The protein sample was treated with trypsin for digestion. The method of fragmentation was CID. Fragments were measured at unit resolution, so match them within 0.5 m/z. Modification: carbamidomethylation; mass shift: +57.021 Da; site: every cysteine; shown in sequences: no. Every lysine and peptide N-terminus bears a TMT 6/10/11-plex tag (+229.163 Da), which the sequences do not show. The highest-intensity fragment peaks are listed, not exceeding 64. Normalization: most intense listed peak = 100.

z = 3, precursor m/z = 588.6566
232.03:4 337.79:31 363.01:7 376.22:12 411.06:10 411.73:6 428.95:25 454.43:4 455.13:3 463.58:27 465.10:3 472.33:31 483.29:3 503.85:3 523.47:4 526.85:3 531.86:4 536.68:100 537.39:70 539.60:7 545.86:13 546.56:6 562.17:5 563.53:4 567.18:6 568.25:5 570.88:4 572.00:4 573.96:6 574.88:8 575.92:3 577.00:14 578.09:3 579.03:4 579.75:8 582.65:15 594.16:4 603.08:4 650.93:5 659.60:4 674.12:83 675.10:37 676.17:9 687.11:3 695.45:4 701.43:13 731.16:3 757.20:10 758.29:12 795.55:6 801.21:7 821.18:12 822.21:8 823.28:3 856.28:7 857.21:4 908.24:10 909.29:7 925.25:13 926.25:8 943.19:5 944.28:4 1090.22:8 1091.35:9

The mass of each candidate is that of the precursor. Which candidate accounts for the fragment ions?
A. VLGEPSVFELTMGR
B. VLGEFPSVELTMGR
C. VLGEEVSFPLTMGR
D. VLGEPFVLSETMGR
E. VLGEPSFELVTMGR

It's C: VLGEEVSFPLTMGR.

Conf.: 0.99
Annotated peaks:
- 232.03: y(2)
- 337.79: y(6)++
- 363.01: y(3)
- 411.06: y(7)++
- 454.43: y(8)++
- 463.58: b(7)-H2O++ or b(7)-NH3++
- 472.33: b(7)++
- 536.68: b(8)-H2O++
- 545.86: b(8)++
- 577.00: y(5)
- 578.09: y(5) 13C
- 582.65: precursor-H2O+++
- 594.16: b(9)++
- 674.12: y(6)
- 675.10: y(6) 13C
- 701.43: b(11)++
- 757.20: b(5)
- 758.29: b(12)-H2O++ or b(12)-NH3++
- 821.18: y(7)
- 822.21: y(7) 13C
- 856.28: b(6)
- 857.21: b(6) 13C
- 908.24: y(8)
- 909.29: y(8) 13C
- 925.25: b(7)-H2O
- 926.25: b(7)-H2O 13C